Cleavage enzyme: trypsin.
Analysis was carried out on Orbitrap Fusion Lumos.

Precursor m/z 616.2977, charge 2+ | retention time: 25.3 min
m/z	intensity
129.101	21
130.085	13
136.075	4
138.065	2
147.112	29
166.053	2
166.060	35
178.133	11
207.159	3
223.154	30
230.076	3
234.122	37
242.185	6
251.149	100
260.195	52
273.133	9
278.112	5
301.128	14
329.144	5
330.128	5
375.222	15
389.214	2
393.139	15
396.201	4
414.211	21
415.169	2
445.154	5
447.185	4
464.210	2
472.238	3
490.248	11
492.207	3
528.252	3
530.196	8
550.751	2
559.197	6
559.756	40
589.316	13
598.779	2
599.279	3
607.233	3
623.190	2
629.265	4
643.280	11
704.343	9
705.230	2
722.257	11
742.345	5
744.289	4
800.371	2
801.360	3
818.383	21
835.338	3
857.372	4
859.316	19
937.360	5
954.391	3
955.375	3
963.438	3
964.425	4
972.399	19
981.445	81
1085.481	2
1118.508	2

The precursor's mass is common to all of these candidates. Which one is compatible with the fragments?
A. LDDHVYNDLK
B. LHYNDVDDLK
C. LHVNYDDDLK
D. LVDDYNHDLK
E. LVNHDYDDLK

Candidate B. Matching b and y ions: 8 for A, 18 for B, 12 for C, 8 for D and 10 for E.

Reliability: 0.99
Identified fragments: 251.15 = b2 | 981.45 = y8 | 260.20 = y2 | 559.76 = y9²⁺ | 223.15 = a2 | 147.11 = y1 | 818.38 = y7 | 414.21 = b3 | 129.10 = y1-H2O | 972.40 = b8 | 393.14 = internal-YND | 375.22 = y3 | 301.13 = internal-HY | 589.32 = y5 | 130.09 = y1-NH3 | 643.28 = b5 | 490.25 = y4 | 273.13 = internal-HY-CO | 704.34 = y6 | 530.20 = internal-HYND | 242.19 = y2-H2O | 445.15 = internal-DVDD | 330.13 = internal-DVD | 329.14 = internal-NDV | 278.11 = internal-YN | 742.35 = b6 | 857.37 = b7 | 136.08 = imm(Y) | 964.43 = y8-NH3 | 396.20 = b3-H2O | 955.38 = b8-NH3 | 801.36 = y7-NH3 | 492.21 = internal-YNDV | 954.39 = b8-H2O | 472.24 = y4-H2O | 963.44 = y8-H2O | 528.25 = b4 | 230.08 = internal-ND | 1118.51 = y9 | 415.17 = internal-HYN | 800.37 = y7-H2O | 550.75 = y9-H2O²⁺ | 1085.48 = b9